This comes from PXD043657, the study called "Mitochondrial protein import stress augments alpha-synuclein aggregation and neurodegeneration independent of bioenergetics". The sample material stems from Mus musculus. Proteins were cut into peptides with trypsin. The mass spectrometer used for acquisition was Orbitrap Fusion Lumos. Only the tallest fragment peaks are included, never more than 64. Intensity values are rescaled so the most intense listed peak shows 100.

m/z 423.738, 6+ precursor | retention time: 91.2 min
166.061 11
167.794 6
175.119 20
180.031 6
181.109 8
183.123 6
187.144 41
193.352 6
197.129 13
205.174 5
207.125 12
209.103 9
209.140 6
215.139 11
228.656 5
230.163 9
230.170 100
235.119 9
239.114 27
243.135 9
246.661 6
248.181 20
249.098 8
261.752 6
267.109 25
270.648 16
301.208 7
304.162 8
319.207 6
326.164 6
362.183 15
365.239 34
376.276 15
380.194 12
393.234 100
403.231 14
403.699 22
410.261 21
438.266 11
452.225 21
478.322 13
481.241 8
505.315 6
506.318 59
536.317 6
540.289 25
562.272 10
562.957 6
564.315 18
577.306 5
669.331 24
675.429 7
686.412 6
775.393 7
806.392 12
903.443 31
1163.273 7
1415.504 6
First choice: [+229.1629]-YILTLHELLAHTPHEHVER, low, 50% / [+229.1629]-YIITLHELLAHTPHEHVER, low, 50%
Labelled peaks, taking the likeliest candidate: cleaved tag = 230.170 | b1 = 393.234 | b2 = 506.318 | internal LT-CO = 187.144 | a1 = 365.239 | y7 = 903.443 | internal HT = 239.114 | y4 = 540.289 | internal HE = 267.109 | y5 = 669.331 | y6++ = 403.699 | y7++ = 452.225 | y1 = 175.119 | y4++ = 270.648 | internal LHE-H2O = 362.183 | y3 = 403.231 | a2 = 478.322 | internal LT-H2O = 197.129 | internal PH-CO = 207.125 | y6 = 806.392 | internal LHE = 380.194 | internal LT = 215.139 | y9-H2O++ = 562.272 | internal EL = 243.135 | internal PH = 235.119 | internal AH = 209.103 | internal HE-H2O = 249.098 | y2 = 304.162 | internal AH-CO = 181.109 | internal TLHE = 481.241 | y13-H2O++ = 775.393 | y5-H2O++ = 326.164